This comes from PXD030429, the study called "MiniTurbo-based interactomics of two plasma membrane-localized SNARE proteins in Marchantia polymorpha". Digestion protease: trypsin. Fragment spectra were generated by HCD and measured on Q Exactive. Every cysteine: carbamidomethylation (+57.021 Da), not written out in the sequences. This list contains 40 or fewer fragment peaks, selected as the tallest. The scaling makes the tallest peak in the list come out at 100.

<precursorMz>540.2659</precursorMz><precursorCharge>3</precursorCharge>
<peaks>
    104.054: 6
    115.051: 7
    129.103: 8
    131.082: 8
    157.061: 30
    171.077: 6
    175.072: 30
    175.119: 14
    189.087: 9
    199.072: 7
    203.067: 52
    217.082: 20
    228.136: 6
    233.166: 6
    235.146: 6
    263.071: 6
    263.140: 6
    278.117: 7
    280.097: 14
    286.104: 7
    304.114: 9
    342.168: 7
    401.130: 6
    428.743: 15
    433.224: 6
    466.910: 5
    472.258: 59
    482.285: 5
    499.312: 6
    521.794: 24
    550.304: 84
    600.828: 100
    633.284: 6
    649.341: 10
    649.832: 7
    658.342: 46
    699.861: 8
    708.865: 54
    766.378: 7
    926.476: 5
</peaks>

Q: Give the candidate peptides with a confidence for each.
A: SDTDTGVSGGATAPARR (confident)

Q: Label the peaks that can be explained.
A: 115.051 is GG internal, 175.072 is a2, 175.119 is y1, 189.087 is DT-CO internal, 199.072 is DT-H2O internal, 203.067 is b2, 217.082 is DT internal, 286.104 is b3-H2O, 304.114 is b3, 401.130 is b4-H2O, 428.743 is y9++, 472.258 is y10++, 482.285 is y4-NH3, 499.312 is y4, 521.794 is y11++, 550.304 is y12++, 600.828 is y13++, 649.341 is y14-H2O++, 649.832 is y14-NH3++, 658.342 is y14++, 699.861 is y15-H2O++, 708.865 is y15++, 766.378 is y16++, 926.476 is y10-NH3

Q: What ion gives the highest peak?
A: The m/z 600.828 peak is y13++, meaning the last 13 residues (TGVSGGATAPARR), charge 2+.

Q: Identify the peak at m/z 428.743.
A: The identity of the m/z 428.743 peak is y9++: the last 9 residues (GGATAPARR), charge 2+.